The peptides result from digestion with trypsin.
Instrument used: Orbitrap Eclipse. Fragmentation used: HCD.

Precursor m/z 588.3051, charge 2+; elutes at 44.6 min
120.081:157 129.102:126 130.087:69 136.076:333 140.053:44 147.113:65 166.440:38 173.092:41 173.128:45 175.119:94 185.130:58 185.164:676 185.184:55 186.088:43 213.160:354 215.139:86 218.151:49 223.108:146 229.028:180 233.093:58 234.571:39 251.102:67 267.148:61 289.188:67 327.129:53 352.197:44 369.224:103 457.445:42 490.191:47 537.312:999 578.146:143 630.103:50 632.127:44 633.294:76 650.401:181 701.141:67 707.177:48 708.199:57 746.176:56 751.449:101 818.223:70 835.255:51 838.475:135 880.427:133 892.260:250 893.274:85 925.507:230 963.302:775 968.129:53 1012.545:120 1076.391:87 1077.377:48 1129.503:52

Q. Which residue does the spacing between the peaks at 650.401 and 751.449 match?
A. The gap is 101.048, which matches threonine (T), residue mass 101.048.

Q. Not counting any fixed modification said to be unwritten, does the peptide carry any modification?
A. Modifications to report: none.

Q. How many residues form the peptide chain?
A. 11 residues long.

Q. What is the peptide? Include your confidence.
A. YSSSTLPAPPR (confidence 0.99)

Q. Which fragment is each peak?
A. 136.076 Y immonium; 175.119 y1; 223.108 a2; 233.093 b2-H2O; 251.102 b2; 352.197 y3-NH3; 369.224 y3; 537.312 y5; 650.401 y6; 751.449 y7; 838.475 y8; 925.507 y9; 1012.545 y10